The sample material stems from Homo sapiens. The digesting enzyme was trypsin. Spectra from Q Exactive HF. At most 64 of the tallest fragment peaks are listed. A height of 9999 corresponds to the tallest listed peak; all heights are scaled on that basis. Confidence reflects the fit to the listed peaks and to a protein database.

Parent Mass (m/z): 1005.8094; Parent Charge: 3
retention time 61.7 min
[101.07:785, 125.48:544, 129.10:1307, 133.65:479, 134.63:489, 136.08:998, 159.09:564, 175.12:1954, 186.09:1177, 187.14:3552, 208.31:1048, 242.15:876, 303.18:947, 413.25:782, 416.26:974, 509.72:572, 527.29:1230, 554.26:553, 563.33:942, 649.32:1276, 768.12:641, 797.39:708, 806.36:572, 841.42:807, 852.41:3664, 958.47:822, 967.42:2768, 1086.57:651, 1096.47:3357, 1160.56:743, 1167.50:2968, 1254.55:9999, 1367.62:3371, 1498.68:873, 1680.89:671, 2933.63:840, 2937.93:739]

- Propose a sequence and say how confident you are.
  ANKVNWQSYLQGQMISAEDC(cam)EFIQR [almost certain, 99%]

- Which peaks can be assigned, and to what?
  101.07 immonium Q, 136.08 immonium Y, 159.09 immonium W, 175.12 y1, 186.09 b2, 242.15 int. LQ, 303.18 y2, 413.25 b4, 416.26 y3, 527.29 b5, 563.33 y4, 841.42 b7, 852.41 y6, 967.42 y7, 1096.47 y8, 1167.50 y9, 1254.55 y10, 1367.62 y11, 1498.68 y12

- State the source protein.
  V-type proton ATPase subunit H (ATP6V1H, Q9UI12), residues 28 to 52.

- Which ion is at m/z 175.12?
  You are looking at y1 at m/z 175.12, which corresponds to the last residue (R), charge 1+.

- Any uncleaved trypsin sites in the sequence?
  1 (after K3).

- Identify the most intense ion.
  m/z 1254.55 is assigned as y10, that is, the last 10 residues (SAEDCEFIQR), charge 1+.